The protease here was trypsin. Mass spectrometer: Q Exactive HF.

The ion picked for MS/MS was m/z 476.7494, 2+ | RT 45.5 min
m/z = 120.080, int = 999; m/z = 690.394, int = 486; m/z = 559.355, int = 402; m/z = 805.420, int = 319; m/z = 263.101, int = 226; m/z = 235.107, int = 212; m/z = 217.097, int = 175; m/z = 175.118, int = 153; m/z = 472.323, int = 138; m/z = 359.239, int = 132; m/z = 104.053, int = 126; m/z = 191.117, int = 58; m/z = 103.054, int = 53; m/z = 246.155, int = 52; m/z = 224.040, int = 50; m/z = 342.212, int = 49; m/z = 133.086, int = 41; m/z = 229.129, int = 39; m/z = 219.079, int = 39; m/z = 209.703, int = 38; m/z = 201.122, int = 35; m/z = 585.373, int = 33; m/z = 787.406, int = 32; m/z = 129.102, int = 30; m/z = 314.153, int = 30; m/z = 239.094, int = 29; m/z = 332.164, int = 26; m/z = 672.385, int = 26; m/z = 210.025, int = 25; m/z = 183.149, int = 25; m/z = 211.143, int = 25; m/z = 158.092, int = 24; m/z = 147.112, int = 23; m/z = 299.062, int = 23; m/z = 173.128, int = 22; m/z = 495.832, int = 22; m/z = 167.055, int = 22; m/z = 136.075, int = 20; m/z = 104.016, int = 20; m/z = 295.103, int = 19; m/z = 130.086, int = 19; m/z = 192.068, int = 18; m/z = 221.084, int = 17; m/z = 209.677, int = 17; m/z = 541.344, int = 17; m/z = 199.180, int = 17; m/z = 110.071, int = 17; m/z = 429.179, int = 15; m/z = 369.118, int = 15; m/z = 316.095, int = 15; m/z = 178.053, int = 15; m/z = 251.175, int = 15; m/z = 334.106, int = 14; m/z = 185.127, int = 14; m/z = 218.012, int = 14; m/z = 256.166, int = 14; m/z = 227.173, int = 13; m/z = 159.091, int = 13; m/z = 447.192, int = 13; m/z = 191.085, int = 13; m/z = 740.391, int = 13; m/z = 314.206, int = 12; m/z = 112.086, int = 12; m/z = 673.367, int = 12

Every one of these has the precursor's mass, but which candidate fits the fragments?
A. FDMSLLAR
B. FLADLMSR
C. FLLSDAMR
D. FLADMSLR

A fits best. Per candidate, the matched b and y ions number 8 for A, 2 for B, 2 for C and 2 for D.

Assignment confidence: very strong
Labelled peaks: 104.05 is immonium M | 112.09 is immonium R-NH3 | 120.08 is immonium F | 158.09 is y1-NH3 | 173.13 is internal SL-CO | 175.12 is y1 | 185.13 is internal LA | 191.09 is internal MS-CO | 199.18 is internal LL-CO | 201.12 is internal SL | 219.08 is internal MS | 227.17 is internal LL | 229.13 is y2-NH3 | 235.11 is a2 | 246.16 is y2 | 263.10 is b2 | 314.15 is internal MSL-H2O | 314.21 is internal SLL | 316.10 is internal DMS-H2O | 332.16 is internal MSL | 334.11 is internal DMS | 342.21 is y3-NH3 | 359.24 is y3 | 447.19 is internal DMSL | 472.32 is y4 | 541.34 is y5-H2O | 559.36 is y5 | 672.39 is y6-H2O | 673.37 is y6-NH3 | 690.39 is y6 | 787.41 is y7-H2O | 805.42 is y7